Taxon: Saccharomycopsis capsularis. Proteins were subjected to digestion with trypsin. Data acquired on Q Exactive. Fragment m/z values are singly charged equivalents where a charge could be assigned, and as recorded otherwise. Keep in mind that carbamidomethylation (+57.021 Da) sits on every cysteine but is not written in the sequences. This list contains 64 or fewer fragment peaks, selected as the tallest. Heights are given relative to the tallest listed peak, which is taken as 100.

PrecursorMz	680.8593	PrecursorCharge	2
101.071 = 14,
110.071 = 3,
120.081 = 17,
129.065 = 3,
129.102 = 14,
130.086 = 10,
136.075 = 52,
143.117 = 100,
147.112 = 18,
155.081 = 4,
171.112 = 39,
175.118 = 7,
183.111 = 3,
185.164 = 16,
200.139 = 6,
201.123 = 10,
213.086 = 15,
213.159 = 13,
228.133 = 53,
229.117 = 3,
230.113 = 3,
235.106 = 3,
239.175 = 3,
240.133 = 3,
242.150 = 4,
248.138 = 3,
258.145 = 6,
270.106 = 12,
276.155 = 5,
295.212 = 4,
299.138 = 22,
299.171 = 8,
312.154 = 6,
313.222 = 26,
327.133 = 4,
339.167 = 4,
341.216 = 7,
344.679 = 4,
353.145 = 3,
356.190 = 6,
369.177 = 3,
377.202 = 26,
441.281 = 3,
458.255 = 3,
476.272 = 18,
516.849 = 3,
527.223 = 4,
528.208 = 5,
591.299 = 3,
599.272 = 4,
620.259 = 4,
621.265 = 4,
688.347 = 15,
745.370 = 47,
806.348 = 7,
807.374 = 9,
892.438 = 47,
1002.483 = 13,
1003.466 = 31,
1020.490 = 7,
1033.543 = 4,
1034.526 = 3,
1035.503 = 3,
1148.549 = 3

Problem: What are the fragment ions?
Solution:
* 101.071 = imm(Q)
* 120.081 = imm(F)
* 129.102 = y1-H2O
* 130.086 = y1-NH3
* 143.117 = a2
* 147.112 = y1
* 155.081 = GP internal
* 171.112 = b2
* 183.111 = VT-H2O internal
* 200.139 = a3
* 201.123 = VT internal
* 213.086 = PD internal
* 228.133 = b3
* 242.150 = IQ internal
* 258.145 = y2-H2O
* 270.106 = GPD internal
* 276.155 = y2
* 299.171 = GIQ internal
* 312.154 = PDV internal
* 313.222 = a4
* 341.216 = b4
* 344.679 = y6²⁺
* 369.177 = GPDV internal
* 377.202 = y3
* 458.255 = y4-H2O
* 476.272 = y4
* 591.299 = y5
* 688.347 = y6
* 745.370 = y7
* 892.438 = y8
* 1002.483 = y9-H2O
* 1003.466 = y9-NH3
* 1020.490 = y9

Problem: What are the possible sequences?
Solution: GIGIQFGPDVTEK
How sure: 0.99
Runners-up: n/a

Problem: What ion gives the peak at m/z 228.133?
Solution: The signal at m/z 228.133 corresponds to b3, namely the first 3 residues (GIG), charge 1+.

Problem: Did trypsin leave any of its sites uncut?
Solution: There are none.

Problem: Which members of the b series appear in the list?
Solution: b2, b3 and b4.